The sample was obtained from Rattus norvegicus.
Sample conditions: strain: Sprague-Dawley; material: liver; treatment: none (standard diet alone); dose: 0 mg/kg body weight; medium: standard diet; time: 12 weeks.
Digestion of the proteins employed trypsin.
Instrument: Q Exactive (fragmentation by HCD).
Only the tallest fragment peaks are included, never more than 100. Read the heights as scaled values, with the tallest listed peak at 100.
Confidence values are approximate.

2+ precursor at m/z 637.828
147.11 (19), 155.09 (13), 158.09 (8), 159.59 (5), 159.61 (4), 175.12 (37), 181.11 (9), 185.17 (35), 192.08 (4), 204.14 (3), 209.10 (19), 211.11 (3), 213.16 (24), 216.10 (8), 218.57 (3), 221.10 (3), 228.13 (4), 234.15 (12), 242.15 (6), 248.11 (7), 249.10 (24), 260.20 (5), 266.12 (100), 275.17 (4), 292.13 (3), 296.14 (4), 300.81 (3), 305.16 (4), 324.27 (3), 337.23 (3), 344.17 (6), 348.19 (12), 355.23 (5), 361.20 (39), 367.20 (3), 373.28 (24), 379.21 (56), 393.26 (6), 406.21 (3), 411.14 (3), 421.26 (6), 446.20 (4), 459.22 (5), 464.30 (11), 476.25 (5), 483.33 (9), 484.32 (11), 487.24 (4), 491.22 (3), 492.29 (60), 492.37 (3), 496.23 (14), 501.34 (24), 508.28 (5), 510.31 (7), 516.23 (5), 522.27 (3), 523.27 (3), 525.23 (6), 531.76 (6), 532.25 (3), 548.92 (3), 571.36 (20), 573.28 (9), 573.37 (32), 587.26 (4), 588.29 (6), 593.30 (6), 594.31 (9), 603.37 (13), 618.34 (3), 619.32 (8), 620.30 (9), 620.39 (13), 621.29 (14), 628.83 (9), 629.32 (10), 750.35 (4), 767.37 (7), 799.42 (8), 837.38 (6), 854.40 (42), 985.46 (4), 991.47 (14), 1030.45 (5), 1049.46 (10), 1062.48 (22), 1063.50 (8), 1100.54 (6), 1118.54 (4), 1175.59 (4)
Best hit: VIAHSQYQNSK
Certainty: 99%
Could also be: none close
Theoretical neutral mass: 1273.6415 Da; Intensity explained: 30%; Cleavages seen: 9 of 10; Protein: 5-formyltetrahydrofolate cyclo-ligase (Mthfs, A0ABK0LXC0); Species: Rattus norvegicus; Order not shown by the fragments: Q6-Y7
Explained peaks:
mz,ion
147.11,y1
234.15,y2
348.19,y3
476.25,y4
767.37,y6
854.40,y7
991.47,y8
496.23,y8 2+
1062.48,y9
531.76,y9 2+
1175.59,y10
588.29,y10 2+
213.16,b2
421.26,b4
508.28,b5
799.42,b7
459.22,y4-NH3
621.29,y5-H2O
750.35,y6-NH3
837.38,y7-NH3
487.24,y8-H2O 2+
618.34,b6-H2O
619.32,b6-NH3
185.17,a2
393.26,a4
628.83,p-H2O 2+
629.32,p-NH3 2+
296.14,internal AHS